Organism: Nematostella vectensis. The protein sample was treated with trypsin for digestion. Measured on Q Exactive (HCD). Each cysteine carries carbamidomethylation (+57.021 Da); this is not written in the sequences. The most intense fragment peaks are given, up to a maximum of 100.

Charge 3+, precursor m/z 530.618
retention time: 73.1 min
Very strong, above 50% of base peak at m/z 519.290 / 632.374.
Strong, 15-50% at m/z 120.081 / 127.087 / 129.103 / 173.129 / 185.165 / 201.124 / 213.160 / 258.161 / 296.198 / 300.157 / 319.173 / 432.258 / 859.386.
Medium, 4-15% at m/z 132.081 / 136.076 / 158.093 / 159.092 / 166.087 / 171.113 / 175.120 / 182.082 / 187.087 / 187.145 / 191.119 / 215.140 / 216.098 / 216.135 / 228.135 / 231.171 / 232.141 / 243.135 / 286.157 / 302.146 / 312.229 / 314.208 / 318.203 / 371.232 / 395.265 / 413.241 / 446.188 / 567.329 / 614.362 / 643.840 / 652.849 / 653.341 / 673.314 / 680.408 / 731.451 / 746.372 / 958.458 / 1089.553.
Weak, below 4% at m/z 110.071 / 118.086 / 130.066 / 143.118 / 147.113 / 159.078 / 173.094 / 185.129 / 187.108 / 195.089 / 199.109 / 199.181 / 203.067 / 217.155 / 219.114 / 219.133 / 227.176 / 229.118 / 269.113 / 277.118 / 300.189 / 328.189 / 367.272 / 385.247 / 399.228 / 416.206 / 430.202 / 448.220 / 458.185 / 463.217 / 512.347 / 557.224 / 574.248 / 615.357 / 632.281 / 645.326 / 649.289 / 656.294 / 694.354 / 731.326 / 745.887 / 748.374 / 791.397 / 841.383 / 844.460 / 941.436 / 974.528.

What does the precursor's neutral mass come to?
1588.832 Da; that is (m/z − 1.00728) times 3.

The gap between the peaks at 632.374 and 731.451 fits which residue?
The gap is 99.077, which matches valine (V), residue mass 99.068.

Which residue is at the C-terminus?
Arginine, i.e. R.

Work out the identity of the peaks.
175.120 y1 +R, 232.141 y2 +G, 319.173 y3 +S, 432.258 y4 +I, 519.290 y5 +S, 632.374 y6 +L, 731.451 y7 +V, 974.528 y9 +DQ, 1089.553 y10 +D, 652.849 y12^2 +SK, 745.887 y13^2 +W, 286.157 b2 +VW, 859.386 b7, 430.202 b7^2, 958.458 b8 +V, 158.093 y1-NH3, 302.146 y3-NH3, 614.362 y6-H2O, 615.357 y6-NH3, 643.840 y12-H2O^2, 841.383 b7-H2O, 941.436 b8-NH3, 258.161 a2, 173.129 internal LS-CO, 185.165 internal VL-CO, 201.124 internal LS, 213.160 internal VL, 216.135 internal SK, 228.135 internal QV, 296.198 internal LSI-H2O, 314.208 internal LSI, 446.188 internal SKDD, 159.092 imm W

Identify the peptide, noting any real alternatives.
VWSKDDQVLSISGR (confidence 99%)

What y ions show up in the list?
y1, y2, y3, y4, y5, y6, y7, y9, y10, y12 and y13.